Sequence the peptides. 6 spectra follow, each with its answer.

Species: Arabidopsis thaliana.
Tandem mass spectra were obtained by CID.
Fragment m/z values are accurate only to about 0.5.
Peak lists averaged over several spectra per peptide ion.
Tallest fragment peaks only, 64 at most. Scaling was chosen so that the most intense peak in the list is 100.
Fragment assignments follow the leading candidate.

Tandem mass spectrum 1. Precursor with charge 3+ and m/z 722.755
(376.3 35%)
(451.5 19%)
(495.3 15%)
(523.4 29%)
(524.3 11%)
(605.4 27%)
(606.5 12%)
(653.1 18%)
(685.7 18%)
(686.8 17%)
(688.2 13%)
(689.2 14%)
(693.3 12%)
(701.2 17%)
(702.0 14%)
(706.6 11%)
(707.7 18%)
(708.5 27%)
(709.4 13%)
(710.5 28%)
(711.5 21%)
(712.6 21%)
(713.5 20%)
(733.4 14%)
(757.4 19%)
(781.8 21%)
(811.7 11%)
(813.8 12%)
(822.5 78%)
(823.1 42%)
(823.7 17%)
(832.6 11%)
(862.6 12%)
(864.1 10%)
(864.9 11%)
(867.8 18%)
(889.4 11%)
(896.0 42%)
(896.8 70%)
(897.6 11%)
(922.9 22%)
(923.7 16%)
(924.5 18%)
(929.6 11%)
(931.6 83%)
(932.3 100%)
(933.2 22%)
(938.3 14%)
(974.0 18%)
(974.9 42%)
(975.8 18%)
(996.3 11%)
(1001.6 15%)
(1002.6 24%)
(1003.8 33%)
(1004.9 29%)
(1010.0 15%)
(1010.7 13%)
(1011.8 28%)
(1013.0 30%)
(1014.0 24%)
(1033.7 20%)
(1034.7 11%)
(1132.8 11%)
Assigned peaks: 451.5 y1, 605.4 y3, 832.6 y5, 1033.7 y7, 1132.8 y8, 653.1 y10++, 822.5 y13++, 896.0 y14++, 376.3 b1, 523.4 b2, 733.4 b4, 862.6 b5, 781.8 b12++, 929.6 y6-NH3, 495.3 a2, 524.3 b2 M+1, 606.5 y3 M+1
Candidates:
1. [iTRAQ8plex]-AFPIETAVSNARPGK[iTRAQ8plex] (prob. 0.99)
Cleavages seen: 9 of 14

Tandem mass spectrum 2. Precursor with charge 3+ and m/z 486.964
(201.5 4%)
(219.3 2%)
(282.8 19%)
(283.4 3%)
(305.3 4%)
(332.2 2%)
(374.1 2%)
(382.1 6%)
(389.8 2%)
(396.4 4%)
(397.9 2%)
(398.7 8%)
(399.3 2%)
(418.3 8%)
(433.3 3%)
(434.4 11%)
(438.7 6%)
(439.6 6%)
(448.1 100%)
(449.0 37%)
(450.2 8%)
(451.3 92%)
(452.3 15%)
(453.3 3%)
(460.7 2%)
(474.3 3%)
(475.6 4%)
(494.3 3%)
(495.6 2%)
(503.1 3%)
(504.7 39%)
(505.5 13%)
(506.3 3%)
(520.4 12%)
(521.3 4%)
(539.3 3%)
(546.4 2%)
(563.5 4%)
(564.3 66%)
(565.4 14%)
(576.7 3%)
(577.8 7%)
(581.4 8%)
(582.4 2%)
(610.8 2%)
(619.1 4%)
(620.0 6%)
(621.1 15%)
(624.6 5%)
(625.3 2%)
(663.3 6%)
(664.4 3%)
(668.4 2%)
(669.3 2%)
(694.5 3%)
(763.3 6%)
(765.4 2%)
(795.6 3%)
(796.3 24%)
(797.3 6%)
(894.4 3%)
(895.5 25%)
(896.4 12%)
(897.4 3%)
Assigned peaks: 451.3 y1, 564.3 y2, 282.8 y2++, 663.3 y3, 396.4 y4++, 539.3 b2, 668.4 b3, 796.3 b4, 398.7 b4++, 895.5 b5, 448.1 b5++, 504.7 b6++, 433.3 y1-H2O, 434.4 y1-NH3, 452.3 y1 M+1, 565.4 y2 M+1, 664.4 y3 M+1, 797.3 b4 M+1, 896.4 b5 M+1
Candidates:
1. [iTRAQ8plex]-SFEQVLK[iTRAQ8plex] (prob. 0.99)
Cleavages seen: 5 of 6

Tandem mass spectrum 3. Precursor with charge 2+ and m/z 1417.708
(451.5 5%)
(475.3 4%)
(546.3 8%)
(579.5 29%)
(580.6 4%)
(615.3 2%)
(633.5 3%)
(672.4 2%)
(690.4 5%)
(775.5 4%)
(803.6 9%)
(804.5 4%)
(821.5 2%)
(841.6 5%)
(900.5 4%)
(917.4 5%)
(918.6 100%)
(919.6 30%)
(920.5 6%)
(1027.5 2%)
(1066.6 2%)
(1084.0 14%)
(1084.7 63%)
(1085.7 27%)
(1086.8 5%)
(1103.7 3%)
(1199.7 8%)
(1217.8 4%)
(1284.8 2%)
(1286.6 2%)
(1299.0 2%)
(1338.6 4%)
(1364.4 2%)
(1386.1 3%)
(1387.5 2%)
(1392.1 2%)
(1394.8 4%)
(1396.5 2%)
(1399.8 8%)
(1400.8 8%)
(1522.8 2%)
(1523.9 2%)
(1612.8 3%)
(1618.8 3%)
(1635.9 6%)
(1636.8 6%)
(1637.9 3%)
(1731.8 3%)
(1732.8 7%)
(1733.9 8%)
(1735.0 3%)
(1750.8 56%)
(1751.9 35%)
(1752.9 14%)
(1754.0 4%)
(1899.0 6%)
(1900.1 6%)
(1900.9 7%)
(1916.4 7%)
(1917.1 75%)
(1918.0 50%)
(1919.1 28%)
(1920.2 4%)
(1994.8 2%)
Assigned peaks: 451.5 y1, 579.5 y3, 841.6 y5, 1027.5 y7, 1084.7 y8, 1731.8 y14, 1917.1 y16, 475.3 b2, 546.3 b3, 633.5 b4, 690.4 b5, 803.6 b6, 918.6 b7, 1103.7 b9, 1217.8 b10, 1522.8 b13, 1635.9 b14, 1750.8 b15, 1066.6 y8-H2O, 1899.0 y16-H2O, 672.4 b5-H2O, 900.5 b7-H2O, 1286.6 b11-H2O, 1618.8 b14-NH3, 1732.8 b15-H2O, 775.5 a6, 1199.7 y9 or b10-H2O, 580.6 y3 M+1, 804.5 b6 M+1, 919.6 b7 M+1, 1523.9 b13 M+1, 1636.8 b14 M+1, 1751.9 b15 M+1, 1900.1 y16-H2O M+1, 1918.0 y16 M+1
Candidates:
1. [iTRAQ8plex]-GLASGLN[Deamidated]GQNSSMIDGGEFDGAK[iTRAQ8plex] (prob. 0.95)
Cleavages seen: 15 of 22

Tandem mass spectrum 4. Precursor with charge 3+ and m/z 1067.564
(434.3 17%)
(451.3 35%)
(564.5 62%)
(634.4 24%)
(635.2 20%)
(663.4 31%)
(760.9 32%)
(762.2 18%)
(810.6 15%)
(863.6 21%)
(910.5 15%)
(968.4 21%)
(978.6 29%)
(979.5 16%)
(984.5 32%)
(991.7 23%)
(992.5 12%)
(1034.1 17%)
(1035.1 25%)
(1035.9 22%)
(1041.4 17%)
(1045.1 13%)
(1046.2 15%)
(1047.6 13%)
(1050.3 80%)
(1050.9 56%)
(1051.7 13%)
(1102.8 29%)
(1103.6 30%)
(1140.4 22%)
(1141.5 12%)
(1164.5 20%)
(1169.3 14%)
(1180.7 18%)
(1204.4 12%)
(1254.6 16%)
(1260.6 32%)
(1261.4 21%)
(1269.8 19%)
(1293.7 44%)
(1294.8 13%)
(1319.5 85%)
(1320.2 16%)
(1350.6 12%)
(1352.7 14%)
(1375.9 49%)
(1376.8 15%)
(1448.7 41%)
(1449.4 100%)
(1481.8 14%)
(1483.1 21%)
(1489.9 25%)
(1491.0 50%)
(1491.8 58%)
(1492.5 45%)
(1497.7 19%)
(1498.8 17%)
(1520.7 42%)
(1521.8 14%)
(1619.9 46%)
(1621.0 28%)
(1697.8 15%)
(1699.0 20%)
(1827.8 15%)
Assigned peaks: 451.3 y1, 564.5 y2, 663.4 y3, 863.6 y5, 978.6 y6, 1164.5 y7, 1352.7 y9, 434.3 b1, 1180.7 b8, 1293.7 b9, 1520.7 b11, 760.9 b11++, 1619.9 b12, 810.6 b12++, 968.4 b15++, 1269.8 b20++, 1319.5 b21++, 1375.9 b22++, 1047.6 b7-H2O, 1260.6 b20-H2O++, 979.5 y6 M+1, 1294.8 b9 M+1, 1521.8 b11 M+1, 1621.0 b12 M+1
Candidates:
1. [iTRAQ8plex]-EAQETTTDIQVVNDSTWDSLVLK[iTRAQ8plex] (prob. 0.99)
Cleavages seen: 13 of 22

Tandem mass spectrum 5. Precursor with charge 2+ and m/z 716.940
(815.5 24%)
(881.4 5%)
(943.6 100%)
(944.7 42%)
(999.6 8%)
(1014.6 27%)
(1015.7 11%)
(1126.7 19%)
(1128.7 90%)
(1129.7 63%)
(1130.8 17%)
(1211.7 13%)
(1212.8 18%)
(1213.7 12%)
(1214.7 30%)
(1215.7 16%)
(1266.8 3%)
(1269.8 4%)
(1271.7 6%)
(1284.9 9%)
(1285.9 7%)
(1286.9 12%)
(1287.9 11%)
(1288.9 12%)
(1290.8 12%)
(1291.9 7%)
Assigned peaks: 943.6 y6, 1014.6 y7, 944.7 y6 M+1, 1015.7 y7 M+1
Candidates:
1. [iTRAQ8plex]-NAPNIPAK[iTRAQ8plex] (prob. 0.90)
Cleavages seen: 2 of 7

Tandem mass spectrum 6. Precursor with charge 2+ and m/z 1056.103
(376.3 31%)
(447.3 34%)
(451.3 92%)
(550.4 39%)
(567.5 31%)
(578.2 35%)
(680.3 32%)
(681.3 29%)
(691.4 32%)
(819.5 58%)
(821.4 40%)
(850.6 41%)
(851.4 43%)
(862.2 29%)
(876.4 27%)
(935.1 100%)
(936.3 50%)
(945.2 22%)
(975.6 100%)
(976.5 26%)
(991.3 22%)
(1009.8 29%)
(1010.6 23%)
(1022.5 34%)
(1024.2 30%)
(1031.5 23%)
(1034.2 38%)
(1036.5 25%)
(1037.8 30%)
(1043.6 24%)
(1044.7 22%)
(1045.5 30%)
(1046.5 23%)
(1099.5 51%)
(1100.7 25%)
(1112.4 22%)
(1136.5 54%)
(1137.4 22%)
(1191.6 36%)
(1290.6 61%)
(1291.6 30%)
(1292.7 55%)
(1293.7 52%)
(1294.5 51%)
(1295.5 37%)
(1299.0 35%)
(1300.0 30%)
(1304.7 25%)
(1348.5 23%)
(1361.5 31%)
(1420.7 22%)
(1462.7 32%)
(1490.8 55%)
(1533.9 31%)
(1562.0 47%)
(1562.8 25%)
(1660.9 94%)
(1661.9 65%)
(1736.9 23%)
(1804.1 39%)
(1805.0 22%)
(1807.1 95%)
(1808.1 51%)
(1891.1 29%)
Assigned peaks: 451.3 y1, 821.4 y5, 1136.5 y8, 1292.7 y10, 1420.7 y11, 1533.9 y12, 376.3 b1, 447.3 b2, 578.2 b3, 691.4 b4, 819.5 b5, 876.4 b6, 975.6 b7, 1191.6 b9, 1290.6 b10, 1361.5 b11, 1490.8 b12, 1562.0 b13, 1660.9 b14, 1031.5 y7-H2O, 550.4 y2 or a3, 976.5 b7 M+1, 1137.4 y8 M+1, 1291.6 b10 M+1, 1293.7 y10 M+1, 1562.8 b13 M+1, 1661.9 b14 M+1
Candidates:
1. [iTRAQ8plex]-AAMLQGVSEVAEAVK[iTRAQ8plex] (prob. 0.99)
Cleavages seen: 13 of 14